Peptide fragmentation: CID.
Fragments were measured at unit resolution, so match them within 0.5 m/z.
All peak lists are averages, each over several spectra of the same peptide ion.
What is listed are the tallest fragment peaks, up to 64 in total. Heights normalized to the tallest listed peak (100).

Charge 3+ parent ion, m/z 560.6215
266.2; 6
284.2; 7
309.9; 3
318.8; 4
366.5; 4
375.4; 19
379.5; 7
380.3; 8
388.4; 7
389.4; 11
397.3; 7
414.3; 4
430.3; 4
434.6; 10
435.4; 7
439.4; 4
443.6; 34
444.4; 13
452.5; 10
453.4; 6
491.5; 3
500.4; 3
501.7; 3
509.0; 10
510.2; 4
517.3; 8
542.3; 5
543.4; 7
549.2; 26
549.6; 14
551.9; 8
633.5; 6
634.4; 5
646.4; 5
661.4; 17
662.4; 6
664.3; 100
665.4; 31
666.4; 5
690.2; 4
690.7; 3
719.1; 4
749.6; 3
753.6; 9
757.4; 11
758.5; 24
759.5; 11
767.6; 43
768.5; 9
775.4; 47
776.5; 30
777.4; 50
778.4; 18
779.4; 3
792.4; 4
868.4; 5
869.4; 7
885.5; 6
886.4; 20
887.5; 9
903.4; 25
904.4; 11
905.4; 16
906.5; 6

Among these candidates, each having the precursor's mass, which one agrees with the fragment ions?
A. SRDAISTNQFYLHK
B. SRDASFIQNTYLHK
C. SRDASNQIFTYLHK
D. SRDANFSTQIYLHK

SRDASFIQNTYLHK, option B. Matched ions (b and y): 8 for A, 18 for B, 10 for C and 8 for D.

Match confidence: very high
Peak assignments:
284.2	y2 +HK
397.3	y3 +L
661.4	y5 +TY
775.4	y6 +N
903.4	y7 +Q
452.5	y7++
509.0	y8++ +I
430.3	b4
517.3	b5 +S
664.3	b6 +F
777.4	b7 +I
389.4	b7++
905.4	b8 +Q
767.6	b13++
266.2	y2-H2O
542.3	y4-H2O
757.4	y6-H2O
885.5	y7-H2O
886.4	y7-NH3
551.9	b10-H2O++
662.4	y5 M+1
665.4	b6 M+1
776.5	y6 M+1
778.4	b7 M+1
887.5	y7-NH3 M+1
904.4	y7 M+1
906.5	b8 M+1